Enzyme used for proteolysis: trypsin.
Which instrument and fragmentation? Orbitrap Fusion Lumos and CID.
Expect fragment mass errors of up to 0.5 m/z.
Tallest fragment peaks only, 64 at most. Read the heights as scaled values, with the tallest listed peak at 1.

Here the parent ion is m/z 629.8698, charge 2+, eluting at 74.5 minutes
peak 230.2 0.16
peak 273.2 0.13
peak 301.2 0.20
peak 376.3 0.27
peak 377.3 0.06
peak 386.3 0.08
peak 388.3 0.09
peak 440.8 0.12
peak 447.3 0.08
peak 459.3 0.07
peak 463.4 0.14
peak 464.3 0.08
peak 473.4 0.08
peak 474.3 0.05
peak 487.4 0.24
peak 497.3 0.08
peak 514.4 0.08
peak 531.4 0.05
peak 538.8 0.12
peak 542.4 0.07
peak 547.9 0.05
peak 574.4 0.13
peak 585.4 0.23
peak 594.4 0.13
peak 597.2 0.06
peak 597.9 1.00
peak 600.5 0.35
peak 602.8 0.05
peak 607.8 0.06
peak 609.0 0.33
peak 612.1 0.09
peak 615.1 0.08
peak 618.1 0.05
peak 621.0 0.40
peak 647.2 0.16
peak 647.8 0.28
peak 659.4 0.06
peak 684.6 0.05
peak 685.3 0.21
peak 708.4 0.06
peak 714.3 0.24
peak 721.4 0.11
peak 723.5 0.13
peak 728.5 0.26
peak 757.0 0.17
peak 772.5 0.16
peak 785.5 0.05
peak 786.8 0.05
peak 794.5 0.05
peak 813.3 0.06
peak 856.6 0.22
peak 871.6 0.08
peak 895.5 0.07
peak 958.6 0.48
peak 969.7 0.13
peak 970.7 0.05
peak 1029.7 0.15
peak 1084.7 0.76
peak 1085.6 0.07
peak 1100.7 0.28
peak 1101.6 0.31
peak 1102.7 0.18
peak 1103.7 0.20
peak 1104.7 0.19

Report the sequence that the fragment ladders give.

In neutral form, the 2+ precursor at m/z 629.8698 has a mass of 1257.725 Da.

Series: y; read from: C-terminus; start: water plus a proton (19.018):
y? 531.4: +512.4 = a gap, left open
y? 659.4: +128.0 = Q
y? 772.5: +113.1 = L/I
y? 871.6: +99.1 = V
y? 958.6: +87.0 = S
Last y -> MH+ (whole peptide): 300.1 = A with the terminal +229.16

Stepping through the b ions from the N-terminus, beginning from a proton (1.007):
b1 301.2: +300.2 = A with the terminal +229.16
b2 388.3: +87.1 = S
b3 487.4: +99.1 = V
b4 600.5: +113.1 = L/I
b5 728.5: +128.0 = Q
b6 856.6: +128.1 = Q
b7 969.7: +113.1 = L/I
b8 1084.7: +115.0 = D
Delta (MH+ - H2O - last b): 156.0 = R

The matching peptide is [TMT6plex]-ASVLQQLDR; 1257.724 Da is its calculated mass. The steps do not tell L from I, so the letters chosen there are not shown by the ladders.

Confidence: 0.99
Assignments: b8 (1084.7) | y8 (958.6) | precursor-H2O^2+ (621.0) | b4 (600.5) | b5 (728.5) | b3 (487.4) | b6 (856.6) | b1 (301.2) | y6 (772.5) | b7 (969.7) | y2-NH3 or a1 (273.2) | b2 (388.3) | y7 (871.6) | y3-NH3 (386.3) | a3 (459.3) | b8 iso1 (1085.6) | y5 (659.4) | y4 (531.4) | b7 iso1 (970.7)